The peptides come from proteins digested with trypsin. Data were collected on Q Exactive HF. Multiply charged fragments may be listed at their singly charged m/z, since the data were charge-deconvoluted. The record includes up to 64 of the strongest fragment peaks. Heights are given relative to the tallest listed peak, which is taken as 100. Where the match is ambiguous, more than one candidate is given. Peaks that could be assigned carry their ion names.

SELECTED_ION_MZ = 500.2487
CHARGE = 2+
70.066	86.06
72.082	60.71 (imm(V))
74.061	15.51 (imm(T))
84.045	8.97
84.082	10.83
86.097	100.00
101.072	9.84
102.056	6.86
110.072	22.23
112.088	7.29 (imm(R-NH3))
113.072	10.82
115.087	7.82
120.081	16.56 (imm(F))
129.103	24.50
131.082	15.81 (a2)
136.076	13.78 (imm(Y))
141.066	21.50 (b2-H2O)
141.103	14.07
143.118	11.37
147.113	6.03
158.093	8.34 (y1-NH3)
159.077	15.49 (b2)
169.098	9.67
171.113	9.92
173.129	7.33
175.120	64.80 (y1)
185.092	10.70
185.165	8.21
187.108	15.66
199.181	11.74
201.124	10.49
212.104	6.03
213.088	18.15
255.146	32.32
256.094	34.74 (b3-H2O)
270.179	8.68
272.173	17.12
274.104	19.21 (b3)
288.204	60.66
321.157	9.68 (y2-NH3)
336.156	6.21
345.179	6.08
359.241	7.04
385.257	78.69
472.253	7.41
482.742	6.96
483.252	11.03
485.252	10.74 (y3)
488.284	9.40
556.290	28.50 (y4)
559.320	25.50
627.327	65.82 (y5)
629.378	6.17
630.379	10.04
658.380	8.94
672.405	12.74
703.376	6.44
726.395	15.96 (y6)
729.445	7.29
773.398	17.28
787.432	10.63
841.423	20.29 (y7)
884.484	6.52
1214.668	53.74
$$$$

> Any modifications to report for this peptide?
The answer is no.

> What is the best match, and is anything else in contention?
GTDVAAFYR
Certainty: secure

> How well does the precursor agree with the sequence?
The computed m/z is 500.2483; the error is therefore +0.7 ppm.

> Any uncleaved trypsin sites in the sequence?
Missed cleavages: none.

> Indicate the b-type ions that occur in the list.
b2 and b3.